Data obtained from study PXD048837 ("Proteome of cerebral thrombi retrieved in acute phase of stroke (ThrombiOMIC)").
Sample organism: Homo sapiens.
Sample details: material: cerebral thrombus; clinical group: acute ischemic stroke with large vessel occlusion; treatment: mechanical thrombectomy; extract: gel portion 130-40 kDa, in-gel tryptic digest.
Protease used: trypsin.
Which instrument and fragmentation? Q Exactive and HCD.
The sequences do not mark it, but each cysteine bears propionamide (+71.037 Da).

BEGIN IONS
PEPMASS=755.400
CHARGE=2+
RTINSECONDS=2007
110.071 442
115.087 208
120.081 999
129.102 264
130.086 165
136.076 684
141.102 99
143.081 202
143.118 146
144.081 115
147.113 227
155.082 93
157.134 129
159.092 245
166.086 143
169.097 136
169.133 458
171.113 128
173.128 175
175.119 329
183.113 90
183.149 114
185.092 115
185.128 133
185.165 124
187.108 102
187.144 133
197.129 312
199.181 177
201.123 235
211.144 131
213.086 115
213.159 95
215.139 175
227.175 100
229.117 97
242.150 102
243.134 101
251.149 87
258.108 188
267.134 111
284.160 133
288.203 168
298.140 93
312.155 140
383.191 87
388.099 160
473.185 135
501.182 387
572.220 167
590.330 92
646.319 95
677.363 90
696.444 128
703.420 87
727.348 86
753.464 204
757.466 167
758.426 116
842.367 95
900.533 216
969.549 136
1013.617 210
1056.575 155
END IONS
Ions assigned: y1 +F at 166.086, y2 +T at 267.134, y5 +HEL at 646.319, y8 +PLL at 969.549, y9 +S at 1056.575, b2 +AA at 143.081, b3 +D at 258.108, a2 at 115.087, int. PVS at 284.160, int. DPV at 312.155, int. ADPV at 383.191, int. PLLHE at 590.330, immonium H at 110.071, immonium F at 120.081
Suggested sequence: AADPVSPLLHELTF
Confidence in the match: moderate, 80%